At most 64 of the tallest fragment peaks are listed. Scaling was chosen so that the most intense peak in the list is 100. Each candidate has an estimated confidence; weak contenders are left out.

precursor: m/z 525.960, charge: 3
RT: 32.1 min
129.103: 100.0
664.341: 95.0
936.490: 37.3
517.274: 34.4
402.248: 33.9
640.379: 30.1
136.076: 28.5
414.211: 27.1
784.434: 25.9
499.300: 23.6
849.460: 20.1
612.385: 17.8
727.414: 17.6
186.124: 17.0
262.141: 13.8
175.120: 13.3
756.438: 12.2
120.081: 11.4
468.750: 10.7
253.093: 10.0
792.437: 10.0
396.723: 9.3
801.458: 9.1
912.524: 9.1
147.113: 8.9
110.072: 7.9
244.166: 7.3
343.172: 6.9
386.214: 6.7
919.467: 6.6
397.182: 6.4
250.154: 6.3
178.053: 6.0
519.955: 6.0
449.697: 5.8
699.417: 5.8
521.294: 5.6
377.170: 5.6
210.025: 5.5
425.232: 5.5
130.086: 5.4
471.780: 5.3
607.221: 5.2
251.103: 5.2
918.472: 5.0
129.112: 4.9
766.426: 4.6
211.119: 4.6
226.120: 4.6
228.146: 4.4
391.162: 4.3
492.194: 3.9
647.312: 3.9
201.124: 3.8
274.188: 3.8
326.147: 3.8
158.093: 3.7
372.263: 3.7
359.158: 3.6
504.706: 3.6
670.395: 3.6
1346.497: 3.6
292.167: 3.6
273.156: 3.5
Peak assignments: 120.081 is imm F; 129.112 is imm R; 158.093 is y1-NH3; 175.120 is y1; 186.124 is internal GK; 201.124 is internal LS; 211.119 is b2-NH3; 228.146 is b2; 273.156 is internal SGK; 274.188 is y2; 326.147 is b3-NH3; 343.172 is b3; 386.214 is a4; 391.162 is internal FDQ; 396.723 is y6++; 397.182 is b4-NH3; 402.248 is y3; 414.211 is b4; 425.232 is y7++; 468.750 is y8++; 517.274 is y4; 519.955 is prec-H2O+++; 521.294 is b10-H2O++; 612.385 is a6; 640.379 is b6; 647.312 is y5-NH3; 664.341 is y5; 699.417 is a7; 727.414 is b7; 756.438 is a8; 766.426 is b8-H2O; 784.434 is b8; 792.437 is y6; 849.460 is y7; 912.524 is b9; 918.472 is y8-H2O; 919.467 is y8-NH3; 936.490 is y8
Shortlist:
1. ARDAILSGKFDQVR [99%]
Chemical formula: C68H114N22O21; Monoisotopic mass: 1574.8529 Da; Matched intensity: 65%; Bonds covered: 11 of 13; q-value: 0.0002; Observed mass: 1574.858 Da

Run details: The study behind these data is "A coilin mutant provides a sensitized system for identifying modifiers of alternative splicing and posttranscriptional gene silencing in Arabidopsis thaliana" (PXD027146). The sample was prepared from Arabidopsis thaliana. Immunoprecipitation-mass spectrometry was used to find proteins that interact with coilin in Arabidopsis. Transgenic seedlings expressing epitope-tagged coilin (coilin-FLAG, FLAG-coilin or coilin-mRed) were used as bait, with anti-FLAG or RFP-trap pull-downs. Conditions of this sample: strain: Col-0; material: seedlings; time: 2 weeks old. Protein cleavage by trypsin. Spectra from Q Exactive, fragmentation method HCD.